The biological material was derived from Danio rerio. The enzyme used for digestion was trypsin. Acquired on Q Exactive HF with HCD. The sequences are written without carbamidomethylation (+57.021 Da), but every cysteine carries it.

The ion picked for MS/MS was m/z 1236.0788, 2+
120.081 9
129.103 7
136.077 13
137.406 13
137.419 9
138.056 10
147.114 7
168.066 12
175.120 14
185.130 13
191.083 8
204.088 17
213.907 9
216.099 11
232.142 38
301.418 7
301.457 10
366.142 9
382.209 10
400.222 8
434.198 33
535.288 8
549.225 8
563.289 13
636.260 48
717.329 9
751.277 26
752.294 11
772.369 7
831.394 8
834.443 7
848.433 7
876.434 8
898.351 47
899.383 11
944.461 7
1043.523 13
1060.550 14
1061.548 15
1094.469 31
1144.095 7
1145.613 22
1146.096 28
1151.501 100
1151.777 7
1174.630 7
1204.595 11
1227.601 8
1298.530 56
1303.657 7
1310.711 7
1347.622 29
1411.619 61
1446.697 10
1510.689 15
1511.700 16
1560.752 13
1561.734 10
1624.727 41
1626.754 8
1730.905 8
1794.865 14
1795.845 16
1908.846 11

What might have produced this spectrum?
LASQYNGLNVLM[Oxidation]GPVFDSDSDGR, probability 99%

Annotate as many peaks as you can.
1151.501,y11
1411.619,y13
1298.530,y12
636.260,y6
898.351,y8
1624.727,y15
232.142,y2
434.198,y4
1094.469,y10
1347.622,y13-64
751.277,y7
1511.700,y14 M+1
1061.548,b10 M+1
1510.689,y14
1060.550,b10
1794.865,y17
175.120,y1
136.077,immonium Y
1043.523,b10-17
563.289,b5
185.130,b2
1908.846,y18
216.099,int. SQ
1446.697,y14-64
382.209,b4-18
717.329,b7-17
120.081,immonium F
535.288,a5
400.222,b4
549.225,y5
1303.657,b12-17
944.461,b9-17

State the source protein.
Venom phosphodiesterase CdcPDE (LOC100536156, A0AC58HZM9), residues 722 to 744.

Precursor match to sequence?
theoretical_mz=1236.0790; error=-0.2 ppm.

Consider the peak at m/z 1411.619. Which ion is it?
You are looking at y13 at m/z 1411.619, which corresponds to the last 13 residues (LMGPVFDSDSDGR), charge 1+.

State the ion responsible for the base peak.
For m/z 1151.501, the assignment is y11: the last 11 residues (GPVFDSDSDGR), charge 1+.